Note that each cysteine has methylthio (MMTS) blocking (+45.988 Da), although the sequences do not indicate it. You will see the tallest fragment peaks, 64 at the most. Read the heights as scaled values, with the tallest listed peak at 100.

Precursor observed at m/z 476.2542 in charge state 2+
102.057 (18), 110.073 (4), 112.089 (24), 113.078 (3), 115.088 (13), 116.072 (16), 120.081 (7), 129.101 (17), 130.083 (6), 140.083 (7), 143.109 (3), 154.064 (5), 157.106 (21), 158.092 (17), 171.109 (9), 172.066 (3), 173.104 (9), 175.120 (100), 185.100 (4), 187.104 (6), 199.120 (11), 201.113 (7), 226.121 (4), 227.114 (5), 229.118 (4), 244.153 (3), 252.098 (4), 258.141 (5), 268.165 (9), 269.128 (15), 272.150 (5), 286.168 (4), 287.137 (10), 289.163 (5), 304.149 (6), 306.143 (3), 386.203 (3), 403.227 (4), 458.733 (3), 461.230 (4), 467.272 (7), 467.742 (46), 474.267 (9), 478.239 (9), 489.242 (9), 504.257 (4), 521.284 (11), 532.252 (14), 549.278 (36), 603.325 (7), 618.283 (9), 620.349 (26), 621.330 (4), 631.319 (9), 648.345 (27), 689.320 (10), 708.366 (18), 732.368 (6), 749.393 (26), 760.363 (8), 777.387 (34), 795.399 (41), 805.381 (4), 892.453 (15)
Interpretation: RSSFAVER
Est. probability: 99%
Other candidates: none found
PTMs: none; Molecular formula: C40H66N14O13; Intensity explained: 60%; Stretches of unproven order: none
Fragment matches:
120.081	imm(F)
158.092	y1-17
175.120	y1
227.114	b2-17
229.118	internal VE
287.137	y2-17
306.143	internal SFA
386.203	y3-17
403.227	y3
467.742	precursor-17^2+
474.267	y4
478.239	b4
521.284	a5
532.252	b5-17
549.278	b5
603.325	y5-18
620.349	a6
621.330	y5
631.319	b6-17
648.345	b6
708.366	y6
749.393	a7
760.363	b7-17
777.387	b7
795.399	y7

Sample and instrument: The material is from Solanum tuberosum. Lyophilized tuber tissue solubilized in ammonium bicarbonate/SDS, acetone precipitated, Lys-C and trypsin digested; nanoACQUITY BEH C18 nano-LC (5-35% acetonitrile, 180 min) coupled to Q Exactive, data-dependent MS/MS. Conditions of this sample: material: tuber tissue. The protein sample was treated with trypsin for digestion. MS instrument: Q Exactive.